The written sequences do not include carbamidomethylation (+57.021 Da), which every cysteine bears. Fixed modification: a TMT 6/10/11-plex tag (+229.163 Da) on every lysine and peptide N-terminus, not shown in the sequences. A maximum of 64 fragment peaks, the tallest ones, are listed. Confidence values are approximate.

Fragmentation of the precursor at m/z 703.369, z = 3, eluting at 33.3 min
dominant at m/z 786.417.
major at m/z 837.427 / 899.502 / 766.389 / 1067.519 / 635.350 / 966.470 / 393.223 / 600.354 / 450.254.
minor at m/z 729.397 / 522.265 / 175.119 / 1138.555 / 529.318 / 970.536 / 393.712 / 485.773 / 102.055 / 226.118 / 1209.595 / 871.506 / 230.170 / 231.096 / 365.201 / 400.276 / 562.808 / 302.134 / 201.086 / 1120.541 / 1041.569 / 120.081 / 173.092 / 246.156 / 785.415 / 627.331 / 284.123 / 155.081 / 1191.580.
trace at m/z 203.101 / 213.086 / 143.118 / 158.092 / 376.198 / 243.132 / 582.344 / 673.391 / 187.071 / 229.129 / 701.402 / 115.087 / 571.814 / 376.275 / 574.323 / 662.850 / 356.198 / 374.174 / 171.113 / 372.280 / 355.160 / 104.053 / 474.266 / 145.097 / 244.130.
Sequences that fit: {"GIEAEGLAATEAMLEFAR": "almost certain"}
Chemical formula: C89[13C]4H151N22[15N]O30S
Theoretical neutral mass: 2107.0822 Da
Intensity explained: 86%
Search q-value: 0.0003
Neutral mass: 2107.085 Da
Residues whose order the peaks leave open: G1-I2
Annotation: E immonium at 102.055 | M immonium at 104.053 | F immonium at 120.081 | int. GL-CO at 143.118 | int. AT-CO at 145.097 | int. AT-H2O at 155.081 | y1-NH3 at 158.092 | int. GL at 171.113 | int. AT at 173.092 | y1 at 175.119 | int. EG at 187.071 | int. EA at 201.086 | int. TE-CO at 203.101 | int. TE-H2O at 213.086 | int. AAT-H2O at 226.118 | y2-NH3 at 229.129 | intact tag at 230.170 | int. TE at 231.096 | int. IE at 243.132 | int. AAT at 244.130 | y2 at 246.156 | int. ATE-H2O at 284.123 | int. ATE at 302.134 | a2 at 372.280 | int. MLE at 374.174 | y3-NH3 at 376.198 | y3 at 393.223 | b2 at 400.276 | y4 at 522.265 | b3 at 529.318 | b4-H2O at 582.344 | b4 at 600.354 | y5 at 635.350 | a5 at 701.402 | b5 at 729.397 | y6 at 766.389 | b6 at 786.417 | y7 at 837.427 | a7 at 871.506 | b7 at 899.502 | y8 at 966.470 | b8 at 970.536 | b9 at 1041.569 | y9 at 1067.519 | y10-H2O at 1120.541 | y10 at 1138.555 | y11-H2O at 1191.580 | y11 at 1209.595

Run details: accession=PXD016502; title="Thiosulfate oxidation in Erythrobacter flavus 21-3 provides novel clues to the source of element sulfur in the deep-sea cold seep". Species sampled: Qipengyuania flava. Conditions of this sample: strain: 21-3; genome: CP032228; material: cells; genotype: wild type; medium: 2216E marine broth in artificial seawater. Peptides were generated by digestion with trypsin. Fragmentation: HCD; instrument: Q Exactive Plus.